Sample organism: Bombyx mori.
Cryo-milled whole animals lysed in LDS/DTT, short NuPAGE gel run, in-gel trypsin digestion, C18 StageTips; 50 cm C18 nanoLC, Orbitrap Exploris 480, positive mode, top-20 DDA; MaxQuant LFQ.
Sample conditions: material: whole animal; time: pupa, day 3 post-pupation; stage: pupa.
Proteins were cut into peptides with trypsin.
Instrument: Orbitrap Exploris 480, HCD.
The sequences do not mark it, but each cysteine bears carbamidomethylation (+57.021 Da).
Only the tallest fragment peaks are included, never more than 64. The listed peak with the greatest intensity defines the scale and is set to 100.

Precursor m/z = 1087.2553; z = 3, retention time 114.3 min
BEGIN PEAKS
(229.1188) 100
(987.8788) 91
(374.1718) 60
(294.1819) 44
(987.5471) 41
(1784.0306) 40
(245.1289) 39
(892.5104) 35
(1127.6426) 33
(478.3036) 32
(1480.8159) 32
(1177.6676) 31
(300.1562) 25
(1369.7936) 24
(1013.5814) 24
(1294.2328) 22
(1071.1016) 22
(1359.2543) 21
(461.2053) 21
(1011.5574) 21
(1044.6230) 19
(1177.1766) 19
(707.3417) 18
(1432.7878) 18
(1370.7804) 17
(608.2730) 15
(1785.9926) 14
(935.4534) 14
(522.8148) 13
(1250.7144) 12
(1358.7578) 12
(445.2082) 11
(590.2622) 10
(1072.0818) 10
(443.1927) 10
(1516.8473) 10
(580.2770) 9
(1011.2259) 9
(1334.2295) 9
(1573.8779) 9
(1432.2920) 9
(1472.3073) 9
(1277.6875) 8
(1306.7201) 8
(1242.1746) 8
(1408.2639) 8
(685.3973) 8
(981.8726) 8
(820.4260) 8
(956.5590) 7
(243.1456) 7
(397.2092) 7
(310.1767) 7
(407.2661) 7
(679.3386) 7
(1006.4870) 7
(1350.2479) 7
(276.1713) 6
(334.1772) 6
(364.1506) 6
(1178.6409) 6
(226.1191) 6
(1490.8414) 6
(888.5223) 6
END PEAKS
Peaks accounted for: y2 +FK at 294.1819; y3 +L at 407.2661; y4 +A at 478.3036; y8 at 888.5223; y9 +R at 1044.6230; y9++ at 522.8148; y12 +PLD at 1369.7936; y12++ at 685.3973; y13 +F at 1516.8473; y14 +G at 1573.8779; y16 +PL at 1784.0306; y16++ at 892.5104; y17++ +K at 956.5590; y18++ +N at 1013.5814; y19++ +D at 1071.1016; y20++ +L at 1127.6426; y21++ +V at 1177.1766; y22++ +F at 1250.7144; y23++ +S at 1294.2328; y26++ +PFE at 1480.8159; b2 +DL at 229.1188; b3 +A at 300.1562; b4 +P at 397.2092; b9 at 1006.4870; y2-H2O at 276.1713; internal-NK at 243.1456; internal-PF at 245.1289; internal-SFV at 334.1772; internal-FES at 364.1506; internal-PFE at 374.1718; internal-APFE at 445.2082; internal-PFES at 461.2053; internal-PFESF at 608.2730; internal-PFESFV at 707.3417
Ranked matches:
- DLAPFESFVLDNKPLGFPLDRPVVDALFK, very high, 99%
Molecular formula: C155H235N35O42; Matched intensity: 63%; Source protein: Arylphorin (733005, Q1HPP4); Species: Bombyx mori